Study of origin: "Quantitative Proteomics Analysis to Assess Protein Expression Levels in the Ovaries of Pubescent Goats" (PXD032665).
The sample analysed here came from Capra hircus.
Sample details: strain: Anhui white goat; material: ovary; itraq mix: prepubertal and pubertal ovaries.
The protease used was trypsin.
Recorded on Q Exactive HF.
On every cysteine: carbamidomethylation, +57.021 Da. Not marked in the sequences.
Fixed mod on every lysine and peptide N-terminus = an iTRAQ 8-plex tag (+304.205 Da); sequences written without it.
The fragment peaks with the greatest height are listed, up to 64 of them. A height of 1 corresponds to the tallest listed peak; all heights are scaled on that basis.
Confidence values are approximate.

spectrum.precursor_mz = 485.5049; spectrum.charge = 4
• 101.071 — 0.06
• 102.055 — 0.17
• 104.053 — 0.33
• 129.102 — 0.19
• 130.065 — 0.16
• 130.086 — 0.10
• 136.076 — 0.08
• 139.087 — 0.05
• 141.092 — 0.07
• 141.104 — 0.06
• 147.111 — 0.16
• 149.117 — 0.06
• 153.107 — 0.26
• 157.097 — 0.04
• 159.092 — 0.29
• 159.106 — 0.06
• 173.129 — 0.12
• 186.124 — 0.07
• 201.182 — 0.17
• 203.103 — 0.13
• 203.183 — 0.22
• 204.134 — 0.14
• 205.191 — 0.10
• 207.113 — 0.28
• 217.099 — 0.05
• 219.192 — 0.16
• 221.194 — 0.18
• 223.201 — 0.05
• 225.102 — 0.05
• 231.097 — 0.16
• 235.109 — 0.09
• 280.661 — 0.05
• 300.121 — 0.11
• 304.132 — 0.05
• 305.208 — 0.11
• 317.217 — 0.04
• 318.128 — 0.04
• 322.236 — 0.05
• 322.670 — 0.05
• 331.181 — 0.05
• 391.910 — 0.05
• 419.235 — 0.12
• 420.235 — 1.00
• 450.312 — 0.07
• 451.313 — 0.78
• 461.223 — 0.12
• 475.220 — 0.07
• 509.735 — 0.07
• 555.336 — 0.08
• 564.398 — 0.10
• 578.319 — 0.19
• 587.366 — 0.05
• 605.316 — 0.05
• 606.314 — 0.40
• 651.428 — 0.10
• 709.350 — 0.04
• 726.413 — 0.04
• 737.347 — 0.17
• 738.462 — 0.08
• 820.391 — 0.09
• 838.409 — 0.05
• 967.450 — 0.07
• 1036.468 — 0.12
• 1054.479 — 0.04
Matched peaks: 451.313 y1, 564.398 y2, 651.428 y3, 738.462 y4, 420.235 b1, 606.314 b2, 737.347 b3, 838.409 b4, 967.450 b5, 1054.479 b6, 317.217 y3-H2O^2, 820.391 b4-H2O, 1036.468 b6-H2O, 578.319 a2, 709.350 a3, 231.097 internal TE, 318.128 internal TES, 102.055 Imm-E, 104.053 Imm-M, 159.092 Imm-W, 305.208 whole tag
Peptide: DWMTESFSSLK
Confidence: near certain
Modifications: only the fixed ones
Molecular formula: C73[13C]14H135N19[15N]2O26S
Monoisotopic mass: 1938.0018 Da
Precursor error: -5.8 ppm
Matched intensity: 51%
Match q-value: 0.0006
Stretches of unproven order: none